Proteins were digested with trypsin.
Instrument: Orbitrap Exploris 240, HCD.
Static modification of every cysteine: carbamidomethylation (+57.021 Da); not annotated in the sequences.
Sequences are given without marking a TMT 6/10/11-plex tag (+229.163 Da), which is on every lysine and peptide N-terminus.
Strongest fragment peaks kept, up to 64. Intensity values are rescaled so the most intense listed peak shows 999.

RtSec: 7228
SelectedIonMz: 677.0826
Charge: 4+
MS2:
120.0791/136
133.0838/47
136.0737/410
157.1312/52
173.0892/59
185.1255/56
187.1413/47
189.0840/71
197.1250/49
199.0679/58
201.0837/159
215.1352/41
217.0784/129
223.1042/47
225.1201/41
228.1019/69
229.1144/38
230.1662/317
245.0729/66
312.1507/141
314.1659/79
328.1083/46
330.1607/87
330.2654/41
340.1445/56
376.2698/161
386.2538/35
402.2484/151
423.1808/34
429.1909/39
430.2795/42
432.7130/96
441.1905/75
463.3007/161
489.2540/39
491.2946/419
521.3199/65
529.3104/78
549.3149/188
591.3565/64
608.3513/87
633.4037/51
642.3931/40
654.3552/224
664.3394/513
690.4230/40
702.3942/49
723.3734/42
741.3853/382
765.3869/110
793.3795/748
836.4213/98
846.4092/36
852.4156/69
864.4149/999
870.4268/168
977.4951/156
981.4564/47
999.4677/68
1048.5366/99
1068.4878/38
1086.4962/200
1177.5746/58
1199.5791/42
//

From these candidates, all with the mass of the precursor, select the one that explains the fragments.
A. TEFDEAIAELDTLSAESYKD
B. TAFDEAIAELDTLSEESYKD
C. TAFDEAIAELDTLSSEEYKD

Candidate B. Looking at matched b and y ions, we get 4 for A, 15 for B and 13 for C.

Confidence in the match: 99%
Annotated peaks:
491.2946  y2
654.3552  y3
741.3853  y4
870.4268  y5
999.4677  y6
1086.4962  y7
1199.5791  y8
402.2484  b2
549.3149  b3
664.3394  b4
793.3795  b5
864.4149  b6
977.4951  b7
1048.5366  b8
1177.5746  b9
723.3734  y4-H2O
852.4156  y5-H2O
981.4564  y6-H2O
1068.4878  y7-H2O
846.4092  b6-H2O
521.3199  a3
765.3869  a5
836.4213  a6
157.1312  internal-AI-CO
173.0892  internal-EA-CO
185.1255  internal-AI
187.1413  internal-TL-CO
189.0840  internal-DT-CO
197.1250  internal-TL-H2O
199.0679  internal-DT-H2O
201.0837  internal-EA
215.1352  internal-TL
217.0784  internal-DT
229.1144  internal-LD
245.0729  internal-DE
312.1507  internal-LDT-H2O
314.1659  internal-EAI
330.1607  internal-LDT
429.1909  internal-DEAI
608.3513  internal-SYK
120.0791  imm(F)
136.0737  imm(Y)
230.1662  cleaved tag